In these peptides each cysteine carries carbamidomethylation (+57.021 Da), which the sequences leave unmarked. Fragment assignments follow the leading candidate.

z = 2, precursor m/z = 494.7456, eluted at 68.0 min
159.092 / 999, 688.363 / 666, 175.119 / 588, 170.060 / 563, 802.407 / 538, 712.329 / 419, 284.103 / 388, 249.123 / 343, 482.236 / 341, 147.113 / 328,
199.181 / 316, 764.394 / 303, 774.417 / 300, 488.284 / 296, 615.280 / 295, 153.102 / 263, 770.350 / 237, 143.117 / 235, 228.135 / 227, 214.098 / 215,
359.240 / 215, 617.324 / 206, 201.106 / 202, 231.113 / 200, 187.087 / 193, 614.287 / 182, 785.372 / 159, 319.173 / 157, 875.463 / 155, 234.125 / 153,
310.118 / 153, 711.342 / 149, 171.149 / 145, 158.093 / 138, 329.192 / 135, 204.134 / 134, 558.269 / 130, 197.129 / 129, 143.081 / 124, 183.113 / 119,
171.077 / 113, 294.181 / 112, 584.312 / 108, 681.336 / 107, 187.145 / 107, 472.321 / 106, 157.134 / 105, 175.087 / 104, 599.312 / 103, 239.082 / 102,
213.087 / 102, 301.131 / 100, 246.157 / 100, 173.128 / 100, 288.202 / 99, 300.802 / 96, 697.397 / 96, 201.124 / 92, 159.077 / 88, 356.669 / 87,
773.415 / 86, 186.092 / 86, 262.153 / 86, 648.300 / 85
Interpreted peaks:
158.09 y1-NH3
159.09 imm W
175.12 y1
246.16 y2
284.10 b2-NH3
301.13 b2
359.24 y3
488.28 y4
599.31 y5-H2O
617.32 y5
688.36 y6
785.37 y7-NH3
802.41 y7
Peptide: WNAEELAR (0.99)
Formula: C43H65N13O14; Precursor mass error: -0.8 ppm; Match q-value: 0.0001; Observed mass: 987.477 Da

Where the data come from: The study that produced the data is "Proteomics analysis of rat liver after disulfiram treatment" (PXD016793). Sample species: Rattus norvegicus. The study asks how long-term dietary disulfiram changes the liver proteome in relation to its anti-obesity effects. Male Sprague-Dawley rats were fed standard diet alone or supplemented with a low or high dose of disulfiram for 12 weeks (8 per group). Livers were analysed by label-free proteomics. Conditions of this sample: strain: Sprague-Dawley; material: liver; treatment: disulfiram; dose: 100 mg/kg body weight; medium: standard diet; time: 12 weeks. Digest: trypsin. Instrument and fragmentation method: Q Exactive, HCD.